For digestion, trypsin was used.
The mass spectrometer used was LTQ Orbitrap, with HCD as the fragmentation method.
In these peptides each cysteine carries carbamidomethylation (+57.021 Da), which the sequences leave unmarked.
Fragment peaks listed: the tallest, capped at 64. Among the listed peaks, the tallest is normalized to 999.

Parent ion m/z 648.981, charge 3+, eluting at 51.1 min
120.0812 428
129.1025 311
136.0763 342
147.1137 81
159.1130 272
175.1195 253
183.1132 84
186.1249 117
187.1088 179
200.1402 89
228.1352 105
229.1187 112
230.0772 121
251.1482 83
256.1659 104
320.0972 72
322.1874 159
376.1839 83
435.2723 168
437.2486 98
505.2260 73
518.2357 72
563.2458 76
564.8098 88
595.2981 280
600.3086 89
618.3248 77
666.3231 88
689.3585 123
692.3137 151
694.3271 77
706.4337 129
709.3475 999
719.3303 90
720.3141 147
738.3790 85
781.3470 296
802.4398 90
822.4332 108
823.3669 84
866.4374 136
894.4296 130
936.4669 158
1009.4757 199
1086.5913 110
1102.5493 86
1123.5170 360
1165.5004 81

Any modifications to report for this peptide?
Negative.

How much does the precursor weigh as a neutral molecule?
Result 1943.921 Da; calc: (m/z − 1.00728) × 3.

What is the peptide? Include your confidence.
SVLHNDDLDNINCLFR (confident)

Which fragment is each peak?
{"175.12": "y1", "322.19": "y2", "435.27": "y3", "595.30": "y4", "709.35": "y5", "822.43": "y6", "936.47": "y7", "823.37": "y13 2+", "187.11": "b2", "437.25": "b4", "666.32": "b6", "781.35": "b7", "894.43": "b8", "1009.48": "b9", "505.23": "b9 2+", "1123.52": "b10", "692.31": "y5-NH3", "159.11": "a2", "866.44": "a8", "200.14": "internal-NI-CO", "228.14": "internal-NI", "229.12": "internal-DL", "230.08": "internal-ND", "251.15": "internal-LH", "120.08": "Imm-F"}

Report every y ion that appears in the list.
y1, y2, y3, y4, y5, y6, y7 and y13.